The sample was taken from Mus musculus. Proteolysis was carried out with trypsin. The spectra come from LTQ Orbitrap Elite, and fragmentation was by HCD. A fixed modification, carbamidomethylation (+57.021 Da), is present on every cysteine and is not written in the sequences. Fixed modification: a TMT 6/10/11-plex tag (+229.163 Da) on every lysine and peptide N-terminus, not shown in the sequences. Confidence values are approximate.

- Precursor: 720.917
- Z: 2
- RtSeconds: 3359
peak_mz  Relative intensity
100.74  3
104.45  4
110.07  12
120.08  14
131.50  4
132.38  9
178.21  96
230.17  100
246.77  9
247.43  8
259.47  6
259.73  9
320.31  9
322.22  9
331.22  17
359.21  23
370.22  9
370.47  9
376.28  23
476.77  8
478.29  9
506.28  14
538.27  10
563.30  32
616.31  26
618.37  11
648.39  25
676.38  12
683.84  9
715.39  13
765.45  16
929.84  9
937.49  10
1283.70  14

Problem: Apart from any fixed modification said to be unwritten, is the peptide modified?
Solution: Negative.

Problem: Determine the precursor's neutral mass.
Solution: 1439.819 Da = 2 × (m/z − 1.00728).

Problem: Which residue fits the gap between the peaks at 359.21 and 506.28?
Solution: The residue mass of phenylalanine (F) is 147.07, which matches the gap of 147.07.

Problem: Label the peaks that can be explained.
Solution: 376.28 is y1 +K; 618.37 is y3 +NQ; 765.45 is y4 +F; 359.21 is b1 +E; 506.28 is b2 +F; 563.30 is b3 +G; 676.38 is b4 +I; 937.49 is b6 +FN; 331.22 is a1; 478.29 is a2; 648.39 is a4; 120.08 is immonium F; 230.17 is cleaved tag

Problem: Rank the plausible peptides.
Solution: EFGIFNQK - almost certain

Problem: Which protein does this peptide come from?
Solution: Glycogen phosphorylase, muscle form (Pygm, Q9WUB3), residues 163 to 170; the same sequence is also encoded elsewhere (other genes: 2).

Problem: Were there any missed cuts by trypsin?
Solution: Zero missed sites.

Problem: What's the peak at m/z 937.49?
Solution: That peak, m/z 937.49, is b6: the first 6 residues (EFGIFN), charge 1+.